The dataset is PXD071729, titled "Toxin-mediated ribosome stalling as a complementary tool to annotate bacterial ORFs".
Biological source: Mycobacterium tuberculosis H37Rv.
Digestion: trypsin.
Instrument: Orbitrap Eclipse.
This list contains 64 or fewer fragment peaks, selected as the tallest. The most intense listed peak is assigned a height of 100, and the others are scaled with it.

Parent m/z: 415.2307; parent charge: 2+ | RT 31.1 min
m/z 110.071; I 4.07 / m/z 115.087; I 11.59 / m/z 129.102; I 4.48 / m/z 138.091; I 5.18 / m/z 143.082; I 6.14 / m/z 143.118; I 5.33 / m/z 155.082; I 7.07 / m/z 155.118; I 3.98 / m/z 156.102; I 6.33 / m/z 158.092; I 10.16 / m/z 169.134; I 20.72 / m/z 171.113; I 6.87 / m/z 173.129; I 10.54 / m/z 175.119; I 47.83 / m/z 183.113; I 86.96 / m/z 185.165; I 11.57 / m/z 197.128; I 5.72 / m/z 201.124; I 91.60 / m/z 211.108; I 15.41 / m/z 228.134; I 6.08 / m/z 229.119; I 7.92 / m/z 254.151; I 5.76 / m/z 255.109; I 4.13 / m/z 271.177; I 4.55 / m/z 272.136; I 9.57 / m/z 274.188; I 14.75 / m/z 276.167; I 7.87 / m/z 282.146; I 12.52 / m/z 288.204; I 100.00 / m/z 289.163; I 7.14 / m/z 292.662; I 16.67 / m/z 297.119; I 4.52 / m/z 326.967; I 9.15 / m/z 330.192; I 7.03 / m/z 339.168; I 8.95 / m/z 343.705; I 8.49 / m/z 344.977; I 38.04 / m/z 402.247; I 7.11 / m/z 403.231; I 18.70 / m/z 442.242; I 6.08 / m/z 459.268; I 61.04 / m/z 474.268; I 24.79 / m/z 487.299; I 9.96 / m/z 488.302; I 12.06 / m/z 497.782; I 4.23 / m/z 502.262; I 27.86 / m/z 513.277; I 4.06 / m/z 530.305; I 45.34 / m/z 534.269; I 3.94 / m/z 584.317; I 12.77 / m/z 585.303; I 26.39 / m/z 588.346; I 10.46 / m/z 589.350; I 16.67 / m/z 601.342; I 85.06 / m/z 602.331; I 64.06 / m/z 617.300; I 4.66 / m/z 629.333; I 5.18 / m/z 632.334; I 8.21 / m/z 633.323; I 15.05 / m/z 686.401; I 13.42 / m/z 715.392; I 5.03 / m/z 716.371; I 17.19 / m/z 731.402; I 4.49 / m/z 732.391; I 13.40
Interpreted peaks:
y1 +R: 175.12
y2 +N: 289.16
y3 +L: 402.25
y4 +G: 459.27
y5 +A: 530.31
y6 +A: 601.34
b2 +EV: 229.12
y1-NH3: 158.09
y2-NH3: 272.14
y4-NH3: 442.24
y5-NH3: 513.28
y6-NH3: 584.32
y6-NH3^2: 292.66
b2-H2O: 211.11
b3-H2O: 282.15
a2: 201.12
Assignment: EVAAGLNR (secure)
Mods: none; Elemental formula: C34H60N12O12; Precursor error: +1.8 ppm; Share of listed intensity explained: 38%; From protein: ESX-5 secretion system protein EccE5 (eccE5, P9WJE3); Location: 346-353; Observed mass: 828.447 Da